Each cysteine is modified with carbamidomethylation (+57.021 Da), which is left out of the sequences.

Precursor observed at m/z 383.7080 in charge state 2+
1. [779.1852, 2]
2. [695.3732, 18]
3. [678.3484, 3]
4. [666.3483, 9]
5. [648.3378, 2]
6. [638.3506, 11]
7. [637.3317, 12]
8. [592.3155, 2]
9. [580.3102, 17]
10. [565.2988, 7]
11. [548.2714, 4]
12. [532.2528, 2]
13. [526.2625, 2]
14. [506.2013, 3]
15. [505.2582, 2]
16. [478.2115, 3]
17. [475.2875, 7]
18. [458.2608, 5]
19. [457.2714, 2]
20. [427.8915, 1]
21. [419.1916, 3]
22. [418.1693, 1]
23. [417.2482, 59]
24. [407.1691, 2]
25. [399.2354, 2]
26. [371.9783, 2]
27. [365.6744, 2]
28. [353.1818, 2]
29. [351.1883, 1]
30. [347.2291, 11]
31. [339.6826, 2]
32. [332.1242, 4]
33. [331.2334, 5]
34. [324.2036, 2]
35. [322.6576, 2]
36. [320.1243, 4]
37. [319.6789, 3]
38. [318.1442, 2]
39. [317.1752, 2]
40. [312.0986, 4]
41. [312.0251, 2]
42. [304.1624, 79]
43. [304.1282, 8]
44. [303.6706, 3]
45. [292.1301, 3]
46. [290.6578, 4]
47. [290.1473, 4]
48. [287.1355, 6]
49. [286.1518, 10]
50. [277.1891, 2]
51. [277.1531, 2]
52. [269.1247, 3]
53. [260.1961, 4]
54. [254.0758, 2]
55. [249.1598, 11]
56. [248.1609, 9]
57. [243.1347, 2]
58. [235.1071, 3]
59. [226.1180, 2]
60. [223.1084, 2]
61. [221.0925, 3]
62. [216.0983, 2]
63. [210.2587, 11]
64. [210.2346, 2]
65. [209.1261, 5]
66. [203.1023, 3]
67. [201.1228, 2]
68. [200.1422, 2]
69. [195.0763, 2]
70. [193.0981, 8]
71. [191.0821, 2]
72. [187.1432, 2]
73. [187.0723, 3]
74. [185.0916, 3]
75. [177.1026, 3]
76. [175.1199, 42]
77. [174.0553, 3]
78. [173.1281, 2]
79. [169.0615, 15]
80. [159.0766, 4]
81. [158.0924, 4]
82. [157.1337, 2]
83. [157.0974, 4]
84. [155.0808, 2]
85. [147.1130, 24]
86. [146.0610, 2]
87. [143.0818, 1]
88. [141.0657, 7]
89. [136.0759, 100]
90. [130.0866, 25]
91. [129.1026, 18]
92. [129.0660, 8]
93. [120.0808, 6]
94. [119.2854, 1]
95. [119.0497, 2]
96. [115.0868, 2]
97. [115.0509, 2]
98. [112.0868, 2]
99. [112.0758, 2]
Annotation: 129.0660 = b2+, 129.1026 = y1-H2O+, 130.0866 = y1-NH3+, 136.0759 = imm Y, 147.1130 = y1+, 260.1961 = y2+, 292.1301 = b3+, 319.6789 = y5++, 347.2291 = y3+, 458.2608 = y4-NH3+, 475.2875 = y4+, 638.3506 = y5+, 678.3484 = y6-NH3+, 695.3732 = y6+
Proposed sequence: AGYQSLK
Assignment confidence: 99%
Modifications: none | Explained intensity: 33% | Bond coverage: 6 of 6 | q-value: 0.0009 | Protein's organism: Homo sapiens | Observed mass: 765.401 Da | Residues the ladder does not order: none

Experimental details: The material is from Homo sapiens. Peptides were produced with trypsin as the protease. The instrument in this experiment was LTQ Orbitrap; ions were fragmented by HCD.